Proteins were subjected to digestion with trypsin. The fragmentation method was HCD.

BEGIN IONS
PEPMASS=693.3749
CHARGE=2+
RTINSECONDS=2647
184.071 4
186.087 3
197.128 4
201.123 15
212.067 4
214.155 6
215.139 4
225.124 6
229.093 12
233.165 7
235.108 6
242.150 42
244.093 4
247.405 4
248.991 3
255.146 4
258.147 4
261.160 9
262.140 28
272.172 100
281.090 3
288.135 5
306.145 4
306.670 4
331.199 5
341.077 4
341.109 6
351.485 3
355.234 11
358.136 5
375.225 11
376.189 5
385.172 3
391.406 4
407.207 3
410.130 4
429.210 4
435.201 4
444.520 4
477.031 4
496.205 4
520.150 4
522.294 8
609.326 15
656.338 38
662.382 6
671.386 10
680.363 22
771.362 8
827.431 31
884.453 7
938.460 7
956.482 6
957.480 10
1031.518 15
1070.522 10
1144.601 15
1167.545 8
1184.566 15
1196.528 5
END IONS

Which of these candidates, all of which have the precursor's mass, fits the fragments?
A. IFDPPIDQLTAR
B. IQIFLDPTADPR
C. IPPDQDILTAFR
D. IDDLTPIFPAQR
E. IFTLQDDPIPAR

Answer: B, IQIFLDPTADPR. The counts of b and y ions that match are 2 for A, 8 for B, 0 for C, 0 for D and 1 for E.

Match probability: 0.99
Ions assigned: 214.155 = a2 | 225.124 = b2-NH3 | 233.165 = int(IF-CO) | 242.150 = b2 | 255.146 = y2-NH3 | 261.160 = int(IF) | 272.172 = y2 | 355.234 = b3 | 376.189 = int(FLD) | 385.172 = int(DPTA) | 656.338 = y6 | 771.362 = y7 | 884.453 = y8 | 1031.518 = y9 | 1144.601 = y10
Another precursor seems to contribute: SLNNQFASFIDK, 2+, precursor 692.35. Ions: 201.123 = b2 | 262.140 = y2 | 375.225 = y3 | 429.210 = b4 | 522.294 = y4 | 609.326 = y5 | 680.363 = y6 | 827.431 = y7